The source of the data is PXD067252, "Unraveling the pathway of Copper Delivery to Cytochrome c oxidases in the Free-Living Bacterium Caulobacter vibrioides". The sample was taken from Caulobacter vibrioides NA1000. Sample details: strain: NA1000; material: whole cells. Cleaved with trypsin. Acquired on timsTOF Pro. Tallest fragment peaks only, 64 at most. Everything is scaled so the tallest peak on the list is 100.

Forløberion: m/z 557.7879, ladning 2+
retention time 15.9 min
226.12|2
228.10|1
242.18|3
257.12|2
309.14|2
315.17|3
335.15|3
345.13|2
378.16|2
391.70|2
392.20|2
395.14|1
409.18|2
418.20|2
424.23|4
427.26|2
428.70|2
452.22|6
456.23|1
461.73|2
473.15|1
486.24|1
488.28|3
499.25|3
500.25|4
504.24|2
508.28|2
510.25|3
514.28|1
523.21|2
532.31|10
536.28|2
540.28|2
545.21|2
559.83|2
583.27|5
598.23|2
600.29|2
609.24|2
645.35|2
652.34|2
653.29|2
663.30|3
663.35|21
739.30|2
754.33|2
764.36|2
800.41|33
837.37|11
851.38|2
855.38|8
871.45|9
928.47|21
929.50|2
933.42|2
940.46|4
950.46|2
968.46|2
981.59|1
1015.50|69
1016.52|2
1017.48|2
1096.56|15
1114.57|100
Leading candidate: VSGAHMNGTLK
Est. probability: 99%
PTMs: none
Elemental formula: C46H79N15O15S
Monoisotopic mass: 1113.5601 Da
Precursor mass error: +1.0 ppm
Explained intensity: 75%
Bond coverage: 9 of 10
Taxon: Caulobacter vibrioides
Neutral mass: 1113.561 Da
Order taken from the database: N7-G8
Annotation: precursor 1114.57, y(10) 1015.50, y(7) 800.41, y(9) 928.47, y(6) 663.35, b(9)-H2O 837.37, y(5) 532.31, y(8) 871.45, b(9) 855.38, b(5) 452.22, a(5) 424.23, a(10) 940.46, b(4) 315.17, y(10)-H2O²⁺ 499.25, y(2)-H2O 242.18, b(10) 968.46, b(3)-H2O 226.12, b(8) 754.33, y(7)-H2O²⁺ 391.70, y(9)-NH3²⁺ 456.23